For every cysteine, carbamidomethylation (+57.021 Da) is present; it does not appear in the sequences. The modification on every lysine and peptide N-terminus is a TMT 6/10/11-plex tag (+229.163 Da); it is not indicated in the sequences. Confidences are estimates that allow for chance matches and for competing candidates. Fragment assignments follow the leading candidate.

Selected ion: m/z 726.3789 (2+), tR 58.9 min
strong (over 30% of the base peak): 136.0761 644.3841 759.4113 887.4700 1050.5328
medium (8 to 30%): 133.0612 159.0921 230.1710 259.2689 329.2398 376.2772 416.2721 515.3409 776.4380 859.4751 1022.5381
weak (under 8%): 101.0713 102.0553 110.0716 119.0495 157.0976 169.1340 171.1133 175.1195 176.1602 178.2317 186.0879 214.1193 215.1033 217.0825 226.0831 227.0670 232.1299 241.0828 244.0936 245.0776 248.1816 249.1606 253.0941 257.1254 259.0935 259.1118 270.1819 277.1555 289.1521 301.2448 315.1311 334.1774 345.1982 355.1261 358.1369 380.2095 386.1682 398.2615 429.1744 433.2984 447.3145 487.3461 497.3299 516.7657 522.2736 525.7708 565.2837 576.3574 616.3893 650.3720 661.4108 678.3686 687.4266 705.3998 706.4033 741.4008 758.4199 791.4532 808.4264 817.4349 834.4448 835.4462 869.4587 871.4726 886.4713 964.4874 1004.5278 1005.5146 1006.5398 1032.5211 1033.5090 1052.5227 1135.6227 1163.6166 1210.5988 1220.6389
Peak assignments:
133.06,y1+
232.13,y2+
289.15,y3+
329.24,b1+
416.27,b2+
515.34,b3+
644.38,b4+
759.41,b5+
887.47,b6+
1050.53,b7+
1163.62,b8+
1220.64,b9+
214.12,y2-H2O+
215.10,y2-NH3+
398.26,b2-H2O+
497.33,b3-H2O+
741.40,b5-H2O+
869.46,b6-H2O+
1032.52,b7-H2O+
1033.51,b7-NH3+
301.24,a1+
487.35,a3+
616.39,a4+
859.48,a6+
1022.54,a7+
1135.62,a8+
157.10,int(GV)
171.11,int(IG)
217.08,int(ED-CO)
227.07,int(ED-H2O)
244.09,int(DQ)
245.08,int(ED)
249.16,int(YI-CO)
270.18,int(IGV)
277.16,int(YI)
334.18,int(YIG)
101.07,immonium Q
102.06,immonium E
136.08,immonium Y
230.17,whole tag
ID: VSVEDQYIGVN
Probability: 99%
Could also be: none close
Precursor error: -5.1 ppm
Bonds covered: 10 of 10
Species: Bacillus subtilis
Precursor neutral mass: 1450.743 Da

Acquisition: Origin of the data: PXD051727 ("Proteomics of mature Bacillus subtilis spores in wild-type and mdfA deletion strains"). Species: Bacillus subtilis PY79. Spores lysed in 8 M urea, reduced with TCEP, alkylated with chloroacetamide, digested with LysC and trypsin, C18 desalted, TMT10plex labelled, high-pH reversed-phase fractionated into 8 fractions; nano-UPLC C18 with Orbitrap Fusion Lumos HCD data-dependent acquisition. Experimental condition: strain: PY79; material: mature spores; extract: high pH reversed-phase peptide fraction; fraction: 1. Protease for the digest: trypsin.